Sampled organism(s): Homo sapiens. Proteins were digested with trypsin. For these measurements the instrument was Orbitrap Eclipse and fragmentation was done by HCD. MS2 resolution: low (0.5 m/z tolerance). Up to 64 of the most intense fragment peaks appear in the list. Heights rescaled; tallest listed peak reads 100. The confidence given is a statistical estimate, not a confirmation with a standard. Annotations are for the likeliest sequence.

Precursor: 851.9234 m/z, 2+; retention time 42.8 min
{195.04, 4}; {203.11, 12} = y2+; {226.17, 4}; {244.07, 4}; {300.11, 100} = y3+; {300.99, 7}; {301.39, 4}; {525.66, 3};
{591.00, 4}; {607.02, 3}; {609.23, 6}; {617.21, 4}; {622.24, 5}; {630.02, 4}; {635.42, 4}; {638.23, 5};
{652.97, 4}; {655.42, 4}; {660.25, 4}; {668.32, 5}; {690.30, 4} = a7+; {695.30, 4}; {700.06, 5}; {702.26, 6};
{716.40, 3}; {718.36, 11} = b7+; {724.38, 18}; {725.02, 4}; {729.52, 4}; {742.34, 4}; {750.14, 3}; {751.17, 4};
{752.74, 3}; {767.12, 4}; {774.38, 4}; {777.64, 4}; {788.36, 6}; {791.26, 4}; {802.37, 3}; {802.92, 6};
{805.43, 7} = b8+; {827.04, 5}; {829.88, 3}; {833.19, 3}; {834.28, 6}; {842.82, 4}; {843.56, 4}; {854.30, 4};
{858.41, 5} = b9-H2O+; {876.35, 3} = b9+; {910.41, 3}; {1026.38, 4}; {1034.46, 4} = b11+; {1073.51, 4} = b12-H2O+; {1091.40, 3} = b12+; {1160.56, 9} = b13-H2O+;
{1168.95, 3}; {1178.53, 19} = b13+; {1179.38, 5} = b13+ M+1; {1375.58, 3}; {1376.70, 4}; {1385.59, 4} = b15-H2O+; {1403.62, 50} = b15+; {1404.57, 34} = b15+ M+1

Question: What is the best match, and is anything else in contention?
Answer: LGHPEALSAGTGSPQPPS (prob. 0.99)

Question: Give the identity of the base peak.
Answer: The identity of the m/z 300.11 peak is y3+: the last 3 residues (PPS), charge 1+.

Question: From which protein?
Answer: Zyxin (ZYX, Q15942), residues 296 to 313.

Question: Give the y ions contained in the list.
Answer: y2 and y3.

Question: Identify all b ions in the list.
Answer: b7, b8, b9, b11, b12, b13 and b15.